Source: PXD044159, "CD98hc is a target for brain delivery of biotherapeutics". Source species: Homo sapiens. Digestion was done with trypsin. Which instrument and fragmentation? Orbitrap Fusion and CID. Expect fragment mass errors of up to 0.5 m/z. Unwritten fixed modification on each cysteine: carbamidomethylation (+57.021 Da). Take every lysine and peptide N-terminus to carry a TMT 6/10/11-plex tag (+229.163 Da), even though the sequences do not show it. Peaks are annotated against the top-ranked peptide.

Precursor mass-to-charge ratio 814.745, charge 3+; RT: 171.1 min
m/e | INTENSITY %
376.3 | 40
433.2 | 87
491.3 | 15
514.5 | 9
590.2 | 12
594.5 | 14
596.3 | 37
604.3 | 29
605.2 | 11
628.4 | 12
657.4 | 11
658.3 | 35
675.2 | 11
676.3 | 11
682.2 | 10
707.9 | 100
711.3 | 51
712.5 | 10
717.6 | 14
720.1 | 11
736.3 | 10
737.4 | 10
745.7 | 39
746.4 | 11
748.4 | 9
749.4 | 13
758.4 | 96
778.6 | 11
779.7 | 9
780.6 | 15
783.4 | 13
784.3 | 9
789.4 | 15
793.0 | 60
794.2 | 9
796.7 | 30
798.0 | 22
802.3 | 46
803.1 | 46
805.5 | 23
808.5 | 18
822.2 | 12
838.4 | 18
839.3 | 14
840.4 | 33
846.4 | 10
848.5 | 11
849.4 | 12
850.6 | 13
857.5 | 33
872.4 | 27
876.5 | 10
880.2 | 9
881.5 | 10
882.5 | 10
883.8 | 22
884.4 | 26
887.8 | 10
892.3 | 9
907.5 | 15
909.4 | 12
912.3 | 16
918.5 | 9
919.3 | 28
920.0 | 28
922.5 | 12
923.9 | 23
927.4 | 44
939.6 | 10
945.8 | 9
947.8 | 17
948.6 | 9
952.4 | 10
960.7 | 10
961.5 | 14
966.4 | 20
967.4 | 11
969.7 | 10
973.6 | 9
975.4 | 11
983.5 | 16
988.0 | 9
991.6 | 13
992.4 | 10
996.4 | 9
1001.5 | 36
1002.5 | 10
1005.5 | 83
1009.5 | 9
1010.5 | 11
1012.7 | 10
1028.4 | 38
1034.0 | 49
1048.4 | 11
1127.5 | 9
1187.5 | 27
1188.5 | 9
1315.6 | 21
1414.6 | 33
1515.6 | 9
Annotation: {"707.9": "b9^2", "758.4": "b10^2", "433.2": "y2", "1005.5": "b14^2", "793.0": "b11-H2O^2", "711.3": "y4", "1034.0": "b15^2", "802.3": "b11^2", "927.4": "y6", "376.3": "y1", "1028.4": "y7", "596.3": "y3", "1001.5": "b6", "658.3": "b3 or b8^2", "1414.6": "b9", "840.4": "y5", "857.5": "b12-H2O^2", "1187.5": "b7", "872.4": "b5", "923.9": "b13^2", "1315.6": "b8", "628.4": "y9^2", "909.4": "y6-H2O", "1002.5": "b6+i", "1127.5": "y8", "1188.5": "b7+i", "1515.6": "b10"}
Rank 1: WLEDVEWQVTSEDYGK, very strong
PTMs: only the fixed ones
Formula: C106[13C]8H166N22[15N]2O35
Calculated monoisotopic mass: 2441.2157 Da
Backbone bonds with an ion: 11 of 15
Protein's organism: Homo sapiens
Neutral mass: 2441.213 Da